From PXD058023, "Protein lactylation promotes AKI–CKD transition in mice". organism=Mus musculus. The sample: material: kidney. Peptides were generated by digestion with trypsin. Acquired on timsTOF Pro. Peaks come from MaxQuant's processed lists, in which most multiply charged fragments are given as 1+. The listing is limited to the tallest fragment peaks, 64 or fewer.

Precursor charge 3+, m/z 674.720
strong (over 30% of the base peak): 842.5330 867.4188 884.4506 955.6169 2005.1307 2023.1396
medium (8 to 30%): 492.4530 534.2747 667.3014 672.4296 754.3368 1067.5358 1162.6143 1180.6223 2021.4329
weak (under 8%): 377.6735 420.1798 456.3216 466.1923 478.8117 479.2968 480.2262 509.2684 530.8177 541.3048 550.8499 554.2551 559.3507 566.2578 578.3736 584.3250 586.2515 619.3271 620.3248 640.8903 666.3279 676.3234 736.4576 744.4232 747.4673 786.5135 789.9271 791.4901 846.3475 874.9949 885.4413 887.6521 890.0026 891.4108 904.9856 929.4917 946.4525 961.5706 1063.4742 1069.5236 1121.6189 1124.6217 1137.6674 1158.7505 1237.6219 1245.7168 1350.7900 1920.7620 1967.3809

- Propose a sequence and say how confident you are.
  HISTDEALK(lac)LGILDVVVK - 0.90

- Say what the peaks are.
  377.6735 = b7++, 534.2747 = b9++, 554.2551 = b5, 559.3507 = y5, 578.3736 = y10++, 619.3271 = b11++, 672.4296 = y6, 754.3368 = b7, 789.9271 = b14++, 842.5330 = y8, 867.4188 = b8, 955.6169 = y9, 1067.5358 = b9, 1162.6143 = b10-H2O, 1180.6223 = b10, 1237.6219 = b11

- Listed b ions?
  b5, b7, b8, b9, b10, b11 and b14.

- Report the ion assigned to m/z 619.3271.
  m/z 619.3271 is identified as b11++, representing the first 11 residues (HISTDEALKLG), charge 2+.